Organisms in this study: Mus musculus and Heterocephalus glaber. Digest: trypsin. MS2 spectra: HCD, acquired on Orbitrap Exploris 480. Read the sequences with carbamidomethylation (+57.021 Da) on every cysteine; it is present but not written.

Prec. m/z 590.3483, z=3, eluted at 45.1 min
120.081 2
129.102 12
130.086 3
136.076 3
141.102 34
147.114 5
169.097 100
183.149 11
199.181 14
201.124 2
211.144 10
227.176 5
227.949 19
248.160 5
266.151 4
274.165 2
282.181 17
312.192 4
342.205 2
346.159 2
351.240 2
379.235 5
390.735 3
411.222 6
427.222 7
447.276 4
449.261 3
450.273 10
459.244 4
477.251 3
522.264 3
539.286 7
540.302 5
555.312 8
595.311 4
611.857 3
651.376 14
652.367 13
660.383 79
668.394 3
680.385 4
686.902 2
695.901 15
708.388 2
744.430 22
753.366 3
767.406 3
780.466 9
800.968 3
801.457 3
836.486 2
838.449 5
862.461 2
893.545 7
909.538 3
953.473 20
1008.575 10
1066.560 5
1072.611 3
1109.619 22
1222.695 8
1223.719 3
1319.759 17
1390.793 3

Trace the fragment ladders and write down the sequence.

Precursor neutral mass is 1768.023 Da (m/z 590.3483, charge state 3+).

y series, C-terminal residue first, counted from water plus a proton (19.018):
y1 147.114: +128.096 = K
y2 248.160: +101.046 = T
y3 411.222: +163.062 = Y
y4 539.286: +128.064 = Q
y5 652.367: +113.081 = L/I
y6 780.466: +128.099 = K
y7 893.545: +113.079 = L/I
y8 1008.575: +115.030 = D
y9 1109.619: +101.044 = T
y10 1222.695: +113.076 = L/I
y11 1319.759: +97.064 = P
y12 1390.793: +71.034 = A
Delta (MH+ - last y): 378.24 = an unread stretch

Beginning at a proton (1.007), read the b ions from the N-terminus:
b2 169.097: +168.090 = maybe A + P; order not shown
b3 282.181: +113.084 = L/I
b4 379.235: +97.054 = P
b5 450.273: +71.038 = A

These steps get as far as [gap 168.090]LPAPLTDLKLQYTK, leaving the gaps open. Any L could be I.

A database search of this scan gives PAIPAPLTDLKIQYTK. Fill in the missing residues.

168.090 = PA (calculated 168.090)
Whole peptide: calculated 1768.013 Da, measured 1768.023.

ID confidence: firm, 99%
Peaks accounted for: 129.102 -> y1-H2O, 130.086 -> y1-NH3, 136.076 -> imm(Y), 141.102 -> a2, 147.114 -> y1, 169.097 -> b2, 183.149 -> int(IP-CO), 211.144 -> int(IP), 248.160 -> y2, 266.151 -> int(PAP), 282.181 -> b3, 312.192 -> int(PLT), 351.240 -> a4, 379.235 -> b4, 390.735 -> y6++, 411.222 -> y3, 427.222 -> int(PLTD), 447.276 -> y7++, 450.273 -> b5, 539.286 -> y4, 540.302 -> int(PLTDL), 555.312 -> y9++, 595.311 -> int(PAPLTD), 611.857 -> y10++, 651.376 -> y11-H2O++, 652.367 -> y5, 660.383 -> y11++, 668.394 -> int(PLTDLK), 686.902 -> y12-H2O++, 695.901 -> y12++, 744.430 -> y13++, 780.466 -> y6, 800.968 -> y14++, 836.486 -> y15++, 893.545 -> y7, 1008.575 -> y8, 1109.619 -> y9, 1222.695 -> y10, 1319.759 -> y11, 1390.793 -> y12